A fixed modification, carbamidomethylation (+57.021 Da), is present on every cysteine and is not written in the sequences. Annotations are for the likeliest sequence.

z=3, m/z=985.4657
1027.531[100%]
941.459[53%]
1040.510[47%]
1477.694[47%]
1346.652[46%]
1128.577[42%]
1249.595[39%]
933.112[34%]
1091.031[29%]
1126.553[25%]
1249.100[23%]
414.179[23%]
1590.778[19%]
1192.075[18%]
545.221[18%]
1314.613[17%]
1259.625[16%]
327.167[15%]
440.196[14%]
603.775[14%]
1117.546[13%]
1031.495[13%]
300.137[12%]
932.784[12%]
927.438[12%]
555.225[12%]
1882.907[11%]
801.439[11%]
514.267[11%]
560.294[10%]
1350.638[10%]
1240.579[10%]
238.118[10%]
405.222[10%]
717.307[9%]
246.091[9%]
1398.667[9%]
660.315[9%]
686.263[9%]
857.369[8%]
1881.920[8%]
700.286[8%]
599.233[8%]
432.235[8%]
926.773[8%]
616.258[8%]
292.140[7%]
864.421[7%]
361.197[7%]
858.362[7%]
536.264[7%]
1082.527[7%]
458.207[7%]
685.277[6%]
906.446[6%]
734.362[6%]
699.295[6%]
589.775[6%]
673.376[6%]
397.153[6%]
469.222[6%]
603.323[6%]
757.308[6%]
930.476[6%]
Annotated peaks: 361.197 [y2], 432.235 [y3], 560.294 [y4], 673.376 [y5], 801.439 [y6], 930.476 [y7], 1027.531 [y8], 514.267 [y8²⁺], 1128.577 [y9], 1259.625 [y10], 1346.652 [y11], 1590.778 [y13], 864.421 [y14²⁺], 1881.920 [y16], 941.459 [y16²⁺], 1040.510 [y18²⁺], 1091.031 [y19²⁺], 1126.553 [y20²⁺], 1192.075 [y21²⁺], 1249.100 [y22²⁺], 1314.613 [y23²⁺], 1398.667 [y25²⁺], 327.167 [b4], 458.207 [b5], 1477.694 [b15], 1031.495 [y18-H2O²⁺], 1082.527 [y19-NH3²⁺], 1117.546 [y20-H2O²⁺], 1240.579 [y22-NH3²⁺], 238.118 [b3-H2O], 440.196 [b5-H2O], 555.225 [b6-NH3], 685.277 [b7-H2O], 686.263 [b7-NH3], 757.308 [b8-NH3], 857.369 [b9-H2O], 246.091 [int MN], 292.140 [int PGH], 300.137 [int PAM], 405.222 [int PGHI], 414.179 [int PAMN], 469.222 [int HIMS], 536.264 [int PGHIM], 545.221 [int PAMNM], 603.323 [int PTPGHI], 616.258 [int PAMNMA], 1249.595 [y22²⁺ isotope]
First choice: GTPAMNMATPTPGHIMSMTPEQLQAWR
P(correct): 0.99
Also possible: n/a
Modified residues: none; Elemental formula: C126H200N36O38S4; Monoisotopic mass: 2953.3707 Da; Intensity explained: 83%; Bond coverage: 21 of 26; Protein match: Splicing factor 3B subunit 1 (SF3B1, O75533); Neutral mass: 2953.375 Da; Residues the ladder does not order: G1-T2, P3-A4, P10-T11, P12-G13, W26-R27

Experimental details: Sample organism: Homo sapiens. Sample conditions: material: peripheral blood mononuclear cell nuclear extract; treatment: none (nuclear proteome); extract: nuclear extract, FASP digest; method: label-free, SAX fractionation; fraction: SAX pH 5. Fragmentation was carried out by HCD.